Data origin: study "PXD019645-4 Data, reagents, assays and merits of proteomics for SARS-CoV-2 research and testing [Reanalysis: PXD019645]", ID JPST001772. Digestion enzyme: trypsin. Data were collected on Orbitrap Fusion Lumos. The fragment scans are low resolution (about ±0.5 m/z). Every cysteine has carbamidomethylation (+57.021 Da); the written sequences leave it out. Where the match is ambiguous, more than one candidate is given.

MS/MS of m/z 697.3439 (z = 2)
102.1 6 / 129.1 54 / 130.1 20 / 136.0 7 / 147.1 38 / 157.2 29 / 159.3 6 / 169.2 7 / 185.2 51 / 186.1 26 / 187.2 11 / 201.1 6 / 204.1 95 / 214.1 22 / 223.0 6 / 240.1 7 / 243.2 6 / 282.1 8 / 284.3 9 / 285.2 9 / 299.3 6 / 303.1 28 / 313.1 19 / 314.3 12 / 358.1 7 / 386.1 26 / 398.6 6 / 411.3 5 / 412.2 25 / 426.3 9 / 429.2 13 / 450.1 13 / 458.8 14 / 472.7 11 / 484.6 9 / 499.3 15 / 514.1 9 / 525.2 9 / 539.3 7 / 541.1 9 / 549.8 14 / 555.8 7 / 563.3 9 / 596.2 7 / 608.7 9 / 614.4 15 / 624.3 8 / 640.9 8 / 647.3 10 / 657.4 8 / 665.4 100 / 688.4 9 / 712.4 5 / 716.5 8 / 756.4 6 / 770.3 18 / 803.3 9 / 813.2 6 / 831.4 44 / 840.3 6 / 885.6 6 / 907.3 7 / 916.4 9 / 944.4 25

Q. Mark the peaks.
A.
y1 +K	147.1
y2 +G	204.1
y3 +V	303.1
y4 +M[Oxidation]	450.1
y5 +L	563.3
y11++	640.9
b2 +LA	185.2
b6	716.5
b7 +D	831.4
b8 +L	944.4
y1-H2O	129.1
b7-H2O	813.2
a2	157.2
parent-H2O++	688.4

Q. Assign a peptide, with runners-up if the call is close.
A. LAEMDRDLM[Oxidation]VGK (98%)

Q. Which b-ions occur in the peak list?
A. b2, b6, b7 and b8.

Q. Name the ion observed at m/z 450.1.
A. m/z 450.1 corresponds to y4, i.e. the last 4 residues (MVGK), charge 1+.